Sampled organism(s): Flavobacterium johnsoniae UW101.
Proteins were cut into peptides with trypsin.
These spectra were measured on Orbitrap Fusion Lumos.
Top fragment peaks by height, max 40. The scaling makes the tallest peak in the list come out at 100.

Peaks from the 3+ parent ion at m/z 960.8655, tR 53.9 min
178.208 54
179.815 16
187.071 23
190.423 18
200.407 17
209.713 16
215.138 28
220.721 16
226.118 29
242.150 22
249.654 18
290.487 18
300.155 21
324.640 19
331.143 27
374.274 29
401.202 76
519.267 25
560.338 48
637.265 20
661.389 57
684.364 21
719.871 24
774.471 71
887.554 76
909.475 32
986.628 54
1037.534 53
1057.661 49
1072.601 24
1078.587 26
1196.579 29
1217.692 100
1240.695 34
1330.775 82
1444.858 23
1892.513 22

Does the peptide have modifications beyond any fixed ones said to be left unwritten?
Yes, this peptide carries carbamidomethylation on C17.

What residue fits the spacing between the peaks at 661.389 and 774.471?
gap=113.082; residue=leucine or isoleucine (L/I); residue mass=113.084

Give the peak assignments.
y3 +KVK at 374.274; y5 +GE at 560.338; y6 +T at 661.389; y7 +L at 774.471; y8 +L at 887.554; y9 +V at 986.628; y10 +A at 1057.661; y11 +C[+57.0215] at 1217.692; y12 +L at 1330.775; y23^2+ at 1240.695; b2 +GE at 187.071; b3 +I at 300.155; b4 +T at 401.202; b12 at 1196.579; int(IT) at 215.138; int(PQ) at 226.118; int(LQ) at 242.150; int(C[+57.0215]AV) at 331.143

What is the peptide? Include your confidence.
GEITPQGAKNEALQILC[+57.0215]AVLLTGEKVK
P(correct): 99%